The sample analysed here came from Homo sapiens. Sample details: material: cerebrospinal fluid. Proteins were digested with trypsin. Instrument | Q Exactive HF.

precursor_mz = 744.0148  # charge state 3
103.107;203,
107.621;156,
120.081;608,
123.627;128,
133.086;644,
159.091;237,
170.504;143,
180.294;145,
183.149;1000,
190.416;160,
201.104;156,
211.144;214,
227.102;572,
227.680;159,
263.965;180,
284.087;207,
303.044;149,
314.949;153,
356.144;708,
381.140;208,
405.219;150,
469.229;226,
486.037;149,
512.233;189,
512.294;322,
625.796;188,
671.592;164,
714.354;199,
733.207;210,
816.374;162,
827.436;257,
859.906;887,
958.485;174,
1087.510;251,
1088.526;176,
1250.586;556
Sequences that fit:
  EGDPIPEELYEMLSDHSIR - 0.90
Mods: none | Formula: C96H148N24O35S | Monoisotopic mass: 2229.0260 Da | Error: -1.5 ppm | Backbone bonds with an ion: 6 of 18 | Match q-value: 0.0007 | Precursor neutral mass: 2229.023 Da | Cleavage: one end was not made by the enzyme | Order taken from the database: E1-I5, P6-L9, Y10-E11, S14-D15, H16-R19
Assignments:
103.107;203 <unknown>,
107.621;156 <unknown>,
120.081;608 <unknown>,
123.627;128 <unknown>,
133.086;644 <unknown>,
159.091;237 <unknown>,
170.504;143 <unknown>,
180.294;145 <unknown>,
183.149;1000 <unknown>,
190.416;160 <unknown>,
201.104;156 <unknown>,
211.144;214 <unknown>,
227.102;572 <unknown>,
227.680;159 <unknown>,
263.965;180 <unknown>,
284.087;207 <b3-H2O+>,
303.044;149 <unknown>,
314.949;153 <unknown>,
356.144;708 <internal PEE>,
381.140;208 <b4-H2O+>,
405.219;150 <y7-H2O++>,
469.229;226 <internal IPEE>,
486.037;149 <unknown>,
512.233;189 <b5+>,
512.294;322 <y4+>,
625.796;188 <y10++>,
671.592;164 <unknown>,
714.354;199 <y6+>,
733.207;210 <unknown>,
816.374;162 <unknown>,
827.436;257 <y7+>,
859.906;887 <y14++>,
958.485;174 <y8+>,
1087.510;251 <unknown>,
1088.526;176 <unknown>,
1250.586;556 <y10+>